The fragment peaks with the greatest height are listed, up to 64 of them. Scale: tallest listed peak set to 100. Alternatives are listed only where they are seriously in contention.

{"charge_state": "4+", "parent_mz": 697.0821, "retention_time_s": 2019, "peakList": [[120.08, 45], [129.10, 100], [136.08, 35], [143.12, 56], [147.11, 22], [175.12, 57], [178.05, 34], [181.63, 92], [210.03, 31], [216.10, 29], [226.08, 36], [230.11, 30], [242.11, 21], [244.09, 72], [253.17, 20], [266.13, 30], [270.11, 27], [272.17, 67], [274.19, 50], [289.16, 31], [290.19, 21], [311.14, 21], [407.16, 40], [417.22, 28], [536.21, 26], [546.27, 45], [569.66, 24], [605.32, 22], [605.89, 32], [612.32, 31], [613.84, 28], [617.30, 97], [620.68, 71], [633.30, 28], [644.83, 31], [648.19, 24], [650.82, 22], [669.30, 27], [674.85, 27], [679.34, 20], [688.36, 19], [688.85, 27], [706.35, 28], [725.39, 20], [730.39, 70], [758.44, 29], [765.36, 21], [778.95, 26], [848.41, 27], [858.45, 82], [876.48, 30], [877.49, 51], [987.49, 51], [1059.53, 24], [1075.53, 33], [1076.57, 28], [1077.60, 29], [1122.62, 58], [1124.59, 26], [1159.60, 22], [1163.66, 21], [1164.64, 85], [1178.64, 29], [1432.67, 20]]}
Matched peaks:
y1 147.11
y6 725.39
y10 1159.60
y11++ 644.83
y19+++ 706.35
b2 266.13
b6 669.30
y1-H2O 129.10
imm(F) 120.08
What it could be:
  [Carbamidomethyl]-AHSSTQPPEFDSGVETFSVHTDKPK 0.25
  AH[Carbamidomethyl]SSTQPPEFDSGVETFSVHTDKPK 0.15
  other 0.60
Measured neutral mass: 2784.299 Da

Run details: The material is from Mus musculus. Sample conditions: material: keratinocytes; genotype: Cre-inducible TurboID-MAP3K1 transgenic. Proteins were digested with trypsin. Acquisition details: instrument Orbitrap Eclipse, fragmentation HCD.